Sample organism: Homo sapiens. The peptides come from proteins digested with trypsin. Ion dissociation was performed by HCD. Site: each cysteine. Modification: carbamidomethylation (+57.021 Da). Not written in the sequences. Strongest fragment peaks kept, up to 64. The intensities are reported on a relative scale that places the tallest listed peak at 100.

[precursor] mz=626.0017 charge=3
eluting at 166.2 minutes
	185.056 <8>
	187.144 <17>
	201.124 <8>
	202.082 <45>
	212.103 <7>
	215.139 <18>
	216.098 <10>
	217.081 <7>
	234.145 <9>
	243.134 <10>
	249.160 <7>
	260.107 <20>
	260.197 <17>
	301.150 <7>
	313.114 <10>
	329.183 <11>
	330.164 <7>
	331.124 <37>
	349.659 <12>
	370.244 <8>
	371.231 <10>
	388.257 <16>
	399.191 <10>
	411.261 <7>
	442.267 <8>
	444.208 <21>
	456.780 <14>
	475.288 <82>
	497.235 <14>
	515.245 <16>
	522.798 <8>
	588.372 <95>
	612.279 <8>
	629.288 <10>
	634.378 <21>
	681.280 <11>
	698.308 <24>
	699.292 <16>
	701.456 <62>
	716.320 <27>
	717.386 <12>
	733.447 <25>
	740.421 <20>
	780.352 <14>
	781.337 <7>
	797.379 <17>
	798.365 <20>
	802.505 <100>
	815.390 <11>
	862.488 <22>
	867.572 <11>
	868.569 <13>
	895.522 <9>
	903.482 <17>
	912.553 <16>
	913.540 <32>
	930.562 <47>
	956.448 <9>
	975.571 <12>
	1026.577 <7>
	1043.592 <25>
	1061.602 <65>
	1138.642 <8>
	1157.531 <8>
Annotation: 260.197 = y2 +LK, 388.257 = y3 +Q, 475.288 = y4 +S, 588.372 = y5 +L, 701.456 = y6 +L, 802.505 = y7 +T, 930.562 = y8 +Q, 1061.602 = y9 +M, 331.124 = b3 +N[Deamidated]SQ, 444.208 = b4 +L, 515.245 = b5 +A, 629.288 = b6 +N, 716.320 = b7 +S, 815.390 = b8 +V, 370.244 = y3-H2O, 371.231 = y3-NH3, 912.553 = y8-H2O, 913.540 = y8-NH3, 456.780 = y8-H2O++, 1043.592 = y9-H2O, 185.056 = b2-H2O, 313.114 = b3-H2O, 497.235 = b5-H2O, 698.308 = b7-H2O, 699.292 = b7-NH3, 797.379 = b8-H2O, 798.365 = b8-NH3, 1157.531 = b11-H2O, 201.124 = LS internal, 202.082 = NS internal, 216.098 = SQ internal, 260.107 = MQ internal, 301.150 = NSV internal, 329.183 = SQL internal, 442.267 = LLSQ internal
Assignment: N[Deamidated]SQLANSVMQTLLSQLK (confidence 60%); else NSQ[Deamidated]LANSVMQTLLSQLK (confidence 40%)
These differ only in where the modification sits.
From protein: Fanconi anemia group I protein (FANCI, Q9NVI1) | Organism: Homo sapiens | Precursor neutral mass: 1874.983 Da
Probably mixed in: LTDPSLLYLEVSTLVSK (3+, m/z 626.69): 215.139 = b2, 234.145 = y2, 330.164 = b3, 634.378 = y6, 733.447 = y7, 740.421 = b7, 862.488 = y8, 903.482 = b8, 975.571 = y9, 1138.642 = y10